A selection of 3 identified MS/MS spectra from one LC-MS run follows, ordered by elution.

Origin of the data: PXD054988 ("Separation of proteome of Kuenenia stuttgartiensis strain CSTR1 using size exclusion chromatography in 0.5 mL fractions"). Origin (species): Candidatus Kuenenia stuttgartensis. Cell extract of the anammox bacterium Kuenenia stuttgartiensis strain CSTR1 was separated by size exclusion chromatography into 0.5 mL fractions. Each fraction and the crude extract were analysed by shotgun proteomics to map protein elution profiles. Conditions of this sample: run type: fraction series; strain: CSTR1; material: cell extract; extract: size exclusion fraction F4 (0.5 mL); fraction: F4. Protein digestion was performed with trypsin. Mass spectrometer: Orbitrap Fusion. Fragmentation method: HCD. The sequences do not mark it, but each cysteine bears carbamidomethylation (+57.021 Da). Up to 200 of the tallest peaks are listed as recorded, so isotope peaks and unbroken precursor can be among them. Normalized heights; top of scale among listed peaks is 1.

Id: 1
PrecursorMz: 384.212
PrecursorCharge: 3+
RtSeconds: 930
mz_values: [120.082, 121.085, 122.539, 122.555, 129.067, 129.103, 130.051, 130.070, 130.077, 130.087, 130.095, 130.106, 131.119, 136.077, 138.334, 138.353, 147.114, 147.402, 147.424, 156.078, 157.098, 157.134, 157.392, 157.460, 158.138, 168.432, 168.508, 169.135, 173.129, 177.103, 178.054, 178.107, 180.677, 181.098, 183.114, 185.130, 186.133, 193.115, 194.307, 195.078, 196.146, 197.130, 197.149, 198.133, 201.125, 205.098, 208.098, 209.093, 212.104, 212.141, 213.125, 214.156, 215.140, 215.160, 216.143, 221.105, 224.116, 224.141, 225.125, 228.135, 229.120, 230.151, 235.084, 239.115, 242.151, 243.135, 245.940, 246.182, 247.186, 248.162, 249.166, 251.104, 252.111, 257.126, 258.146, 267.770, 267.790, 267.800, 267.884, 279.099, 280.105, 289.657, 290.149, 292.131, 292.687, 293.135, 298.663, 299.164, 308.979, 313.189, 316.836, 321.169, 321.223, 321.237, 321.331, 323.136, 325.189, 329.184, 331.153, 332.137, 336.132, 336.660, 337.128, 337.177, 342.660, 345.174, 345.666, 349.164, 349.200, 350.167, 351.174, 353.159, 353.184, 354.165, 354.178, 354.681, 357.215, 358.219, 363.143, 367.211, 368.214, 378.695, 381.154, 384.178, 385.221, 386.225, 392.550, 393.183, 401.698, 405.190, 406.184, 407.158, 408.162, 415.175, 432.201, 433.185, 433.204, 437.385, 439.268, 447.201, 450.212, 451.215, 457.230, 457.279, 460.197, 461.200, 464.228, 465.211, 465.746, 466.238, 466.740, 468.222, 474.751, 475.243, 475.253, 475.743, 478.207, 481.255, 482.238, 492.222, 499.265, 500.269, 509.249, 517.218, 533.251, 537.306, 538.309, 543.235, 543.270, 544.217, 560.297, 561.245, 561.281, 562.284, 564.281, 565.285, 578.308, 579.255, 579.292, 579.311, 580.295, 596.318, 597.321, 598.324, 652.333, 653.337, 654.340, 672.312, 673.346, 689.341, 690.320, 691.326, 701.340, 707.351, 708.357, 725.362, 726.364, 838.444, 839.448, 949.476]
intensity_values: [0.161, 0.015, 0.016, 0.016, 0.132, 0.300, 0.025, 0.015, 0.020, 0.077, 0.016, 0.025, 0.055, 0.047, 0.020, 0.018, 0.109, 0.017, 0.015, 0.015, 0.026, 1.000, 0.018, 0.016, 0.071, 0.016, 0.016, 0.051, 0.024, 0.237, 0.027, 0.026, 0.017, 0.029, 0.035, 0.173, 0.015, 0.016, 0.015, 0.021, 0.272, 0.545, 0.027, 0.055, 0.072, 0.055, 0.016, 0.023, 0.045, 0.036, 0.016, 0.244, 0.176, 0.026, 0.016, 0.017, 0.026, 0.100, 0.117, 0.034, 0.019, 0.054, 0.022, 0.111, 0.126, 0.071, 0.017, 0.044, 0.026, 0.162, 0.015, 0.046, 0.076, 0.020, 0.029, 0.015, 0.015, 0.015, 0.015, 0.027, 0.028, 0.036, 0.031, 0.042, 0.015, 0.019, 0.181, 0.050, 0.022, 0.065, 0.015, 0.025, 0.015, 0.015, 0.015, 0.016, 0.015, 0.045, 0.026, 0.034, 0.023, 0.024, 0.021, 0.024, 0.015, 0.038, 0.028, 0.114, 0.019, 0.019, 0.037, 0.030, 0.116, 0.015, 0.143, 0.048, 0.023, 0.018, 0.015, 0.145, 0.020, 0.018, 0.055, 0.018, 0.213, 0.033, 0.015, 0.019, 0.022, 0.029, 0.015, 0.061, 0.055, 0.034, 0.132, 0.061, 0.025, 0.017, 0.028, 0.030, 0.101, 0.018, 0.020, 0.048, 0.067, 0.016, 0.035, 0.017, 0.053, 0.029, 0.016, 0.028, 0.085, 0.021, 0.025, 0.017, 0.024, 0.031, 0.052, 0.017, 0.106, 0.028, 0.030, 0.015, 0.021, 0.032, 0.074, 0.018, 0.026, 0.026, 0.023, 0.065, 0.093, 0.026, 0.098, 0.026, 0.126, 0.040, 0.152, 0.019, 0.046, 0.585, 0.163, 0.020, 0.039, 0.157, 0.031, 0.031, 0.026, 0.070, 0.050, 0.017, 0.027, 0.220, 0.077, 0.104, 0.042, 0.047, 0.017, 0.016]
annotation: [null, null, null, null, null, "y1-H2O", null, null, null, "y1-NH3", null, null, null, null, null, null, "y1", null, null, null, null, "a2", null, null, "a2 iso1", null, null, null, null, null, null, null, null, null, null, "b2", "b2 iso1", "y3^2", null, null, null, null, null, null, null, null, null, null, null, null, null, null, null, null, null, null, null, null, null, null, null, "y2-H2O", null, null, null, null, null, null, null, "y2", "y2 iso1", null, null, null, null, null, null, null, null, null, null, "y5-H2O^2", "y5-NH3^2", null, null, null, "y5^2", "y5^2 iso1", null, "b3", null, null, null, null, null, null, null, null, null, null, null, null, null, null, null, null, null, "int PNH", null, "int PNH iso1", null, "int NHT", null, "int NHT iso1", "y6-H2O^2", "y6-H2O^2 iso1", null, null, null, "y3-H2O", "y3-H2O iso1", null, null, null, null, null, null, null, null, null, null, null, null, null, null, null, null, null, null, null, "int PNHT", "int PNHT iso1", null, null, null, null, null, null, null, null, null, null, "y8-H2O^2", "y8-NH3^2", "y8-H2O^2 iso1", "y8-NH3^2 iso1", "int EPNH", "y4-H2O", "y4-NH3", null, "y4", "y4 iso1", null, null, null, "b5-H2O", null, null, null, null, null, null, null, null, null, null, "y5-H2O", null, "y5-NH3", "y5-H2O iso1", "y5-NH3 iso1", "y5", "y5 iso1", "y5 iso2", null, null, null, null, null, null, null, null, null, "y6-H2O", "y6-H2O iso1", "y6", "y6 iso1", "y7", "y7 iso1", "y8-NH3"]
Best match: ALQIEPNHTK (confident, 99%)

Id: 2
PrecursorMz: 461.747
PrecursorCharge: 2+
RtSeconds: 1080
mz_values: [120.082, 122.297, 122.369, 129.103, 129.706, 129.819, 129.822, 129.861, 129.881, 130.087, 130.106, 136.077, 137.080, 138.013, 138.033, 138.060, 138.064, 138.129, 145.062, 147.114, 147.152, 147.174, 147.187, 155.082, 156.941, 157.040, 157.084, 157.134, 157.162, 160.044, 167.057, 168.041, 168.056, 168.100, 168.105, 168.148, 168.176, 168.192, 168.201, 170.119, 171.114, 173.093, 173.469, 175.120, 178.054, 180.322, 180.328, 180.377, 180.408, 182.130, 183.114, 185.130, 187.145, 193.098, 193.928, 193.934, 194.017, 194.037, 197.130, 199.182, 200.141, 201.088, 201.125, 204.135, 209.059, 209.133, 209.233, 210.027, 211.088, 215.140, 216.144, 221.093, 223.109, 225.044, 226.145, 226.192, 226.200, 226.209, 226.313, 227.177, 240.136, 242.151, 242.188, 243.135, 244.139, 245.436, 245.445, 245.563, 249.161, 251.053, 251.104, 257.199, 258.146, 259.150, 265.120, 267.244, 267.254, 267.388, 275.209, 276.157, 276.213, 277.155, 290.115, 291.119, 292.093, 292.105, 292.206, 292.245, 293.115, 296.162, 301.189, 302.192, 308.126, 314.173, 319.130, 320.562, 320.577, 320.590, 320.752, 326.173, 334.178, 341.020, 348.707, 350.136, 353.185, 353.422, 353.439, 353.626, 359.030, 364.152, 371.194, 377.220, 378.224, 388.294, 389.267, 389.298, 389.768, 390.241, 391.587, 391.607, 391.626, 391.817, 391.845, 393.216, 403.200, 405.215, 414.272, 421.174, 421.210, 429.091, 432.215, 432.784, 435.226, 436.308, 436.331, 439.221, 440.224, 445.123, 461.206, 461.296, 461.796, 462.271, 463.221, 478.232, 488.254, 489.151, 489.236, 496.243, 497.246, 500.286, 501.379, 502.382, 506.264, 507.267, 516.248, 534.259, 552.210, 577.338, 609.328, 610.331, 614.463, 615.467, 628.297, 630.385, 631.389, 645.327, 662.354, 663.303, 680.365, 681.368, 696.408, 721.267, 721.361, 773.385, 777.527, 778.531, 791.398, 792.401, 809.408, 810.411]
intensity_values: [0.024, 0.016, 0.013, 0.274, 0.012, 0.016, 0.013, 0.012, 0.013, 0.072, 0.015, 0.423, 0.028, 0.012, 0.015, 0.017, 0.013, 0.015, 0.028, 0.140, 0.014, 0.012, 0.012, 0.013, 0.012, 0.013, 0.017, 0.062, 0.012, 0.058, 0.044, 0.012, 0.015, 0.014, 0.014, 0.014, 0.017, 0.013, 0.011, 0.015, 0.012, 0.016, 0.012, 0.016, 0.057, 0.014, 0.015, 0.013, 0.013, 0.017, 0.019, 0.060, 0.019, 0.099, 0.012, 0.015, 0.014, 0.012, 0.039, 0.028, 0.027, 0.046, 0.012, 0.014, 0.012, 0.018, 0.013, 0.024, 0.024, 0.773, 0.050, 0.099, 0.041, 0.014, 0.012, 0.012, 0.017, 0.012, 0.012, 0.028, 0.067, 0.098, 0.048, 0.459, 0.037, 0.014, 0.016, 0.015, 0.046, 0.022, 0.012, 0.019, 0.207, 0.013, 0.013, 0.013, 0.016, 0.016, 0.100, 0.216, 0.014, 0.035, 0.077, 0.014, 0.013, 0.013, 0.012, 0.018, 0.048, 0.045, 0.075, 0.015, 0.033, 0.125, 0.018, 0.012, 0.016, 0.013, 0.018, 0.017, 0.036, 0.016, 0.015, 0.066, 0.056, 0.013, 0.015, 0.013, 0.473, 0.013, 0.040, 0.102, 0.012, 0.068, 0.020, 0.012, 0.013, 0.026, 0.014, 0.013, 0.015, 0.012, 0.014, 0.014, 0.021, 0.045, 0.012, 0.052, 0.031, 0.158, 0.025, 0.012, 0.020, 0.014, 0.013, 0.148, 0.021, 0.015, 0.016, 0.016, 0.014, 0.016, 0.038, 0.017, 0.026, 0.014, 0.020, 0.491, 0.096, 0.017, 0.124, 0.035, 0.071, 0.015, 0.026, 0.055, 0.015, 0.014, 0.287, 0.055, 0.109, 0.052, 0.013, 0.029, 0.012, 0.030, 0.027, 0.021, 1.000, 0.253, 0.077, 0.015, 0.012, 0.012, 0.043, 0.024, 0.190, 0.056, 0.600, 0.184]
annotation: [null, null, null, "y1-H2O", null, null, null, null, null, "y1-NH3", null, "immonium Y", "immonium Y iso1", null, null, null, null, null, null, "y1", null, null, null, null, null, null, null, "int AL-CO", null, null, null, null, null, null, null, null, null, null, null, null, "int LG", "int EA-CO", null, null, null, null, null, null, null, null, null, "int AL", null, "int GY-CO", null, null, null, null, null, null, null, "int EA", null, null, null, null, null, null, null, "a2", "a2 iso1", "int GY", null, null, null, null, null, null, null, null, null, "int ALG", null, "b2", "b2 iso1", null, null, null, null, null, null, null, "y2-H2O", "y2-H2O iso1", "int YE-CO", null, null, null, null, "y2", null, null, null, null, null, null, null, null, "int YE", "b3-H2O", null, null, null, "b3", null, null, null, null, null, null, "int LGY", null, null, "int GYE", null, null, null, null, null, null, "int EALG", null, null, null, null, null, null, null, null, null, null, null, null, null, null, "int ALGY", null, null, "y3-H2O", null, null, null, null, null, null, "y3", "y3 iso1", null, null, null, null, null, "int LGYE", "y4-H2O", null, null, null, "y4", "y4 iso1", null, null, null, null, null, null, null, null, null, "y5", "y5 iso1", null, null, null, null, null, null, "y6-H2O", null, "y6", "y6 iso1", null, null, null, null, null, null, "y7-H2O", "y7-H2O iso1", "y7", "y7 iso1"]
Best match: IEALGYEK (confident, 99%)

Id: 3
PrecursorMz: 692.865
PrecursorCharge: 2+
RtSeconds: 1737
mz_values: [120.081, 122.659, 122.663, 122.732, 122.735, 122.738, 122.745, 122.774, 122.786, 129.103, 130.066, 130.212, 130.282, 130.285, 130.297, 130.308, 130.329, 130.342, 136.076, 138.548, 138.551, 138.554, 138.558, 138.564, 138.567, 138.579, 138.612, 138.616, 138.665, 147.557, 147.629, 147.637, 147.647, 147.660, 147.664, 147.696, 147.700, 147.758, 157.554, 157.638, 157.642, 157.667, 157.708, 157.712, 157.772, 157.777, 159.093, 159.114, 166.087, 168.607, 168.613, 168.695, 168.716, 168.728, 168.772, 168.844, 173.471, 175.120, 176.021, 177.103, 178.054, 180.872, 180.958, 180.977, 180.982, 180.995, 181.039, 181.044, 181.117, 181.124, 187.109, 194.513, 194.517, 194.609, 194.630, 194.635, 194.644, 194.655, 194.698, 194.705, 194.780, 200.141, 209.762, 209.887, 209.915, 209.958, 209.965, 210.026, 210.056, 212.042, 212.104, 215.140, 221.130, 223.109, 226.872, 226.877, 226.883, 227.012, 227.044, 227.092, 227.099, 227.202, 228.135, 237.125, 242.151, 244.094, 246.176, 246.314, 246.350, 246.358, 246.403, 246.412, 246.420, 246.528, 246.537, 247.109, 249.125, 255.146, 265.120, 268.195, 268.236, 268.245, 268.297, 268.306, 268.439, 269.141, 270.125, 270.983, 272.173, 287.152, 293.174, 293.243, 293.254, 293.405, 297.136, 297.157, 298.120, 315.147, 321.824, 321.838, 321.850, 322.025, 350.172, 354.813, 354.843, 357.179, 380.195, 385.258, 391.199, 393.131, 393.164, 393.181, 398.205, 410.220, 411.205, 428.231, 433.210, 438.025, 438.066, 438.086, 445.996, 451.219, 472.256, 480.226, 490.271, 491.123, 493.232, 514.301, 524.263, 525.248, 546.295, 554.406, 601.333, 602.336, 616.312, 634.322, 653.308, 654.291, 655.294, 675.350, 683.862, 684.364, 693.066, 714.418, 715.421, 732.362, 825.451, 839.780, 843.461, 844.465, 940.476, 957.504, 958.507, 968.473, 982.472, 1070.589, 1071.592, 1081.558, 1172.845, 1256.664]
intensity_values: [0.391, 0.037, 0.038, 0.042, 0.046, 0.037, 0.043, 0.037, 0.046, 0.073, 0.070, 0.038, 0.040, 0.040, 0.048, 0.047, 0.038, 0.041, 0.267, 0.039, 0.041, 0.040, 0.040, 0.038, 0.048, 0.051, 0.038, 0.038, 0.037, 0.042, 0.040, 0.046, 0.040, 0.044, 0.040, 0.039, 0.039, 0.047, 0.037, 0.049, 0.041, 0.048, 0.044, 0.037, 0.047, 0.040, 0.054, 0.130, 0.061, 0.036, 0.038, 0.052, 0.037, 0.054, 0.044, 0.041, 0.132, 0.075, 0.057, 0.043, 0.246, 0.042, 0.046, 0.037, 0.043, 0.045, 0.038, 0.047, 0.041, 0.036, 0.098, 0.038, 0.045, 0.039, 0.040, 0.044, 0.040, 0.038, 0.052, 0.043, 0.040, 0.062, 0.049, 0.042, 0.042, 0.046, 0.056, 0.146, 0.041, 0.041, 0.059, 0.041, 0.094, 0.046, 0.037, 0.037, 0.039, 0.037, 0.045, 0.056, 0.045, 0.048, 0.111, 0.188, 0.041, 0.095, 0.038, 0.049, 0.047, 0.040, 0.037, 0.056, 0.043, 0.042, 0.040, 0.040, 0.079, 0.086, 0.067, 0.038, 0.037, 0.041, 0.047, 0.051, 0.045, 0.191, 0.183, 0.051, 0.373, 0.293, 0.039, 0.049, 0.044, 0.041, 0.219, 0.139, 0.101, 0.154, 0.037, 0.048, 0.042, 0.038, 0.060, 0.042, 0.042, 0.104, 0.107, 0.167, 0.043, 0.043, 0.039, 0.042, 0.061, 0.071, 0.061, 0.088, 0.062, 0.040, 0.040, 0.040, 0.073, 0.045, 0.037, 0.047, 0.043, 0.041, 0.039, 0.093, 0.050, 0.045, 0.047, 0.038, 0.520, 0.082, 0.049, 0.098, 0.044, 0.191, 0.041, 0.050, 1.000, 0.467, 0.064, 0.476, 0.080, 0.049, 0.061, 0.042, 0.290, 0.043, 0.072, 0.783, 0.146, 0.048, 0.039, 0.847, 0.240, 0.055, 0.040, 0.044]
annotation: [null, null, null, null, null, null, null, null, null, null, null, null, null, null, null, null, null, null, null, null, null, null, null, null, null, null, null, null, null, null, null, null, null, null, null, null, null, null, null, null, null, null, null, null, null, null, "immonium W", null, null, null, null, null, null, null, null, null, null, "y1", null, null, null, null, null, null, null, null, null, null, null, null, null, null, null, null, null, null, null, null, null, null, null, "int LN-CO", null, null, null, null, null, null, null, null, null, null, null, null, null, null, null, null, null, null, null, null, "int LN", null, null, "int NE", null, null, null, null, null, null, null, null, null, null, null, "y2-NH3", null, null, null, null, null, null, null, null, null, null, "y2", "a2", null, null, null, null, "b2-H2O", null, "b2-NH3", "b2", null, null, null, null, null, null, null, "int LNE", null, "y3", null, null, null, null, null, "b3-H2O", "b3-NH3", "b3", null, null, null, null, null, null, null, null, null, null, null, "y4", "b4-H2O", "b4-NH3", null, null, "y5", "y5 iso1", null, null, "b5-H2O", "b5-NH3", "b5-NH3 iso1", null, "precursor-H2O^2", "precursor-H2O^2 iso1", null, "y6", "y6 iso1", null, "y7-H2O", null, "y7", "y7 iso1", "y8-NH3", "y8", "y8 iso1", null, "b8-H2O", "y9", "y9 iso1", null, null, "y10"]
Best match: QWLNELSEIPR (confident, 99%)